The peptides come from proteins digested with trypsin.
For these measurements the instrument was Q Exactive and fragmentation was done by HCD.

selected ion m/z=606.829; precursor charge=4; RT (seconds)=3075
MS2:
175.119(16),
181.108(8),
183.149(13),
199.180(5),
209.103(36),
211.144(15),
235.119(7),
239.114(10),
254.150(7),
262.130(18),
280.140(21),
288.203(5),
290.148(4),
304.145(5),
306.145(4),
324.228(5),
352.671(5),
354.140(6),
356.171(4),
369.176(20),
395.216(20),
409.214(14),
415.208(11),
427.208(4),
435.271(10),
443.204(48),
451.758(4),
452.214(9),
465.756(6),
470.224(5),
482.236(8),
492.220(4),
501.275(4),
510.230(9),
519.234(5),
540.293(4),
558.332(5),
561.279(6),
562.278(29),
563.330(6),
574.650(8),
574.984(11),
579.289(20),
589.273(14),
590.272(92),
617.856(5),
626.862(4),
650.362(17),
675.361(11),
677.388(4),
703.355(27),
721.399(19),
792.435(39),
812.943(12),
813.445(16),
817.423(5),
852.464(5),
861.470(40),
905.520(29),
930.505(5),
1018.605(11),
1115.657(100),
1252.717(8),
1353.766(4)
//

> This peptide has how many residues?
22 residues long.

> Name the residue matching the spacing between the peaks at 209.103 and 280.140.
The separation is 71.037, consistent with alanine (A) at residue mass 71.037.

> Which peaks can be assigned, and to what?
175.119 y1 +R, 288.203 y2 +L, 435.271 y3 +F, 563.330 y4 +Q, 650.362 y5 +S, 721.399 y6 +A, 792.435 y7 +A, 905.520 y8 +I, 1018.605 y9 +L, 1115.657 y10 +P, 558.332 y10^2, 1252.717 y11 +H, 626.862 y11^2, 1353.766 y12 +T, 677.388 y12^2, 812.943 y15^2 +GVD, 861.470 y16^2 +P, 574.650 y16^3, 209.103 b2 +HA, 280.140 b3 +A, 443.204 b4 +Y, 590.272 b5 +F, 703.355 b6 +L, 617.856 y11-H2O^2, 262.130 b3-H2O, 181.108 a2, 415.208 a4, 562.278 a5, 675.361 a6, 183.149 internal LP-CO, 211.144 internal LP, 235.119 internal HP, 239.114 internal TH, 254.150 internal PGV, 306.145 internal AAY, 324.228 internal PLI, 354.140 internal DTH, 369.176 internal PGVD, 470.224 internal PGVDT, 574.984 y16^3 isotope, 813.445 y15^2 isotope

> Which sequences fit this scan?
HAAYFLPGVDTHPLIAASQFLR
Match confidence: very strong